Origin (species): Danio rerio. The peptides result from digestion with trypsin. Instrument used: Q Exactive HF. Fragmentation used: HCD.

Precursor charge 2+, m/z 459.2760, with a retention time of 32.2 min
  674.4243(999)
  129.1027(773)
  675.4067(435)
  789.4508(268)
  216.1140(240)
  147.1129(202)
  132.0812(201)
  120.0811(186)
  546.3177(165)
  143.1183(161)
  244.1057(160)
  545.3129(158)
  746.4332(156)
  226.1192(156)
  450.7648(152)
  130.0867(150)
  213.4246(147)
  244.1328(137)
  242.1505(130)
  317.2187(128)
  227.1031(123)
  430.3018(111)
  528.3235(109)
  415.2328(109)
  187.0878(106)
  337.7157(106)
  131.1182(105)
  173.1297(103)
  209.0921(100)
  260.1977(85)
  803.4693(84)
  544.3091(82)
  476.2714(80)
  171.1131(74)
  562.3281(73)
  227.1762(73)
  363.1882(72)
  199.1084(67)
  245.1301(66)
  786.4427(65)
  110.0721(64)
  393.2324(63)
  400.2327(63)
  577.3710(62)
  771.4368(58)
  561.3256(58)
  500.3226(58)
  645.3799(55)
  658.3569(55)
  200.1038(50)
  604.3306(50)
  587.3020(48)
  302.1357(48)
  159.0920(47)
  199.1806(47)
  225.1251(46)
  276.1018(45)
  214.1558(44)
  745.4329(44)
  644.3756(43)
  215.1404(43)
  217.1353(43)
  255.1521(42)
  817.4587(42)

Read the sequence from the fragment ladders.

The precursor ion at m/z 459.2760 carries charge 2+, so its neutral mass is 916.537 Da.

y ions in order from the C-terminus, measured from water plus a proton (19.018):
y1 147.1129: +128.0951 = K
y2 260.1977: +113.0848 = L/I
y3 317.2187: +57.0210 = G
y4 430.3018: +113.0831 = L/I
y5 577.3710: +147.0692 = F
y6 674.4243: +97.0533 = P
y7 789.4508: +115.0265 = D
Spacing between the final y ion and MH+: 128.09 = K

b ions: N-terminus first, starting mass one proton (1.007):
b2 244.1328: +243.1255 = possibly D + K, or R + S
b? 658.3569: +414.2241 = an unresolved gap
b? 771.4368: +113.0799 = L/I
From the last b ion to the whole peptide (MH+, less water): 128.10 = K

The matched sequence, KDPFLGLK, has a theoretical mass of 916.538 Da. The steps do not tell L from I, so the letters chosen there are not shown by the ladders.

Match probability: 99%
What each peak is: 147.1129 [y1] | 260.1977 [y2] | 317.2187 [y3] | 430.3018 [y4] | 577.3710 [y5] | 674.4243 [y6] | 337.7157 [y6++] | 789.4508 [y7] | 244.1328 [b2] | 658.3569 [b6] | 771.4368 [b7] | 129.1027 [y1-H2O] | 130.0867 [y1-NH3] | 226.1192 [b2-H2O] | 227.1031 [b2-NH3] | 450.7648 [precursor-NH3++] | 415.2328 [internal PFLG] | 120.0811 [imm. F]